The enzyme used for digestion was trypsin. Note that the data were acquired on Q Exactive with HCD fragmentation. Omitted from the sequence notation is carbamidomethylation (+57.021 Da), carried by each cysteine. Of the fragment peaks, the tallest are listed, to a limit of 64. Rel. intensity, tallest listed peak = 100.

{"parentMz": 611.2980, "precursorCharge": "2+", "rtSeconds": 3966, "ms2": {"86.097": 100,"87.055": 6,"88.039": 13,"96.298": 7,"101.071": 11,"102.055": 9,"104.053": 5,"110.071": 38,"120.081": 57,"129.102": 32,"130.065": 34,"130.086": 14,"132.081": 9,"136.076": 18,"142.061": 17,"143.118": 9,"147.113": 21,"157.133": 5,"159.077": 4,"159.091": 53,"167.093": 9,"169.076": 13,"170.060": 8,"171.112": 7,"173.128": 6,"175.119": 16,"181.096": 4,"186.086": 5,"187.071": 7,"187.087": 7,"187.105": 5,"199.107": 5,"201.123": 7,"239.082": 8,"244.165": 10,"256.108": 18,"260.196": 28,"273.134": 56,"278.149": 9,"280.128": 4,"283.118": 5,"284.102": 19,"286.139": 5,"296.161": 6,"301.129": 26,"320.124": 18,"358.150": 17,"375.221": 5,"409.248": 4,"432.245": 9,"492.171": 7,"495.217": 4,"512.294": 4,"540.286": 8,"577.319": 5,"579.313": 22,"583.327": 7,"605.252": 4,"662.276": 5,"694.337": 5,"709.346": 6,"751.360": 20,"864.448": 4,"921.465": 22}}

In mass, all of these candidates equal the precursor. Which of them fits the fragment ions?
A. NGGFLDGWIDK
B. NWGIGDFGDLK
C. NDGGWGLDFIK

Choice B (NWGIGDFGDLK).

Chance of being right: 99%
Fragment matches: 86.097: imm(L/I), 120.081: imm(F), 273.134: a2+, 159.091: imm(W), 129.102: y1-H2O+, 260.196: y2+, 301.129: b2+, 921.465: y9+, 579.313: y5+, 147.113: y1+, 751.360: y7+, 284.102: b2-NH3+, 320.124: int(GDF), 358.150: b3+, 130.086: y1-NH3+, 88.039: imm(D), 143.118: int(GI-CO), 432.245: y4+, 171.112: int(GI), 87.055: a1+, 694.337: y6+, 283.118: b2-H2O+, 375.221: y3+, 286.139: int(IGD), 864.448: y8+